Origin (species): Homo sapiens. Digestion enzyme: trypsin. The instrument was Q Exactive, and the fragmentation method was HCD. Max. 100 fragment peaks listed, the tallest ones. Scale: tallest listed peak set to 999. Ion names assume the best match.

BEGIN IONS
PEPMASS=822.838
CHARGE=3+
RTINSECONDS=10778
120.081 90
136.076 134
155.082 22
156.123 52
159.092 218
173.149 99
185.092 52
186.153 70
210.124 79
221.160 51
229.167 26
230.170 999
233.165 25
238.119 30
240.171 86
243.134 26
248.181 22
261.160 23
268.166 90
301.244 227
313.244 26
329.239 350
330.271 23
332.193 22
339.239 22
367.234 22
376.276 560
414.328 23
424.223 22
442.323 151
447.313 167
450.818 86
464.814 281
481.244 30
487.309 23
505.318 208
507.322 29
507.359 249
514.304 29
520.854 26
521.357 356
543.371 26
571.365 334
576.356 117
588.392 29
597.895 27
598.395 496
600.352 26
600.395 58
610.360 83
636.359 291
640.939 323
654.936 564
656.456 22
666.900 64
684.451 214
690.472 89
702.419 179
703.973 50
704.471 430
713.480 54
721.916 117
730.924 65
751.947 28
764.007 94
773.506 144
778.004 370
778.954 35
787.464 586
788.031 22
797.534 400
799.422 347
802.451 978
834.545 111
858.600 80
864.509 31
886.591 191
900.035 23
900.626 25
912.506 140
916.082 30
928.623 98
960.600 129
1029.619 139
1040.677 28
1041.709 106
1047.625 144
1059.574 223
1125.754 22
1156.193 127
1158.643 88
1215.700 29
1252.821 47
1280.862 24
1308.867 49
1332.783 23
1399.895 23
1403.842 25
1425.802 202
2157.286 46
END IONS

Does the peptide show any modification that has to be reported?
Yes, the peptide has a TMT 6/10/11-plex tag on the N-terminus, a TMT 6/10/11-plex tag on K4 and a TMT 6/10/11-plex tag on K15.

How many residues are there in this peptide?
The peptide has 15 residues.

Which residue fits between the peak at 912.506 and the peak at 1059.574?
The peaks are 147.068 apart, matching phenylalanine (F) with residue mass 147.068.

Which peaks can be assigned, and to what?
376.276  y1
505.318  y2
636.359  y3
799.422  y4
912.506  y5
1059.574  y6
1158.643  y7
1425.802  y10
329.239  b1
442.323  b2
571.365  b3
928.623  b4
464.814  b4^2+
1041.709  b5
521.357  b5^2+
598.395  b7^2+
1308.867  b8
654.936  b8^2+
704.471  b9^2+
778.004  b10^2+
834.545  b11^2+
916.082  b12^2+
487.309  y2-18
301.244  a1
414.328  a2
543.371  a3
900.626  a4
155.082  int PG
233.165  int FL-28
243.134  int LE
261.160  int FL
268.166  int LPG
367.234  int PGLV
424.223  int FLY
514.304  int PGLVF
600.395  int LEK[TMT6plex]
713.480  int LEK[TMT6plex]L
120.081  imm F
136.076  imm Y
230.170  intact tag

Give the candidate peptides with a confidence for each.
[TMT6plex]-VLEK[TMT6plex]LPGLVFLYMEK[TMT6plex]
ID confidence: secure
Alternative assignments: none in contention

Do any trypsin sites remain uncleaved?
1 altogether: after K4.

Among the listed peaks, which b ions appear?
b1, b2, b3, b4, b5, b7, b8, b9, b10, b11 and b12.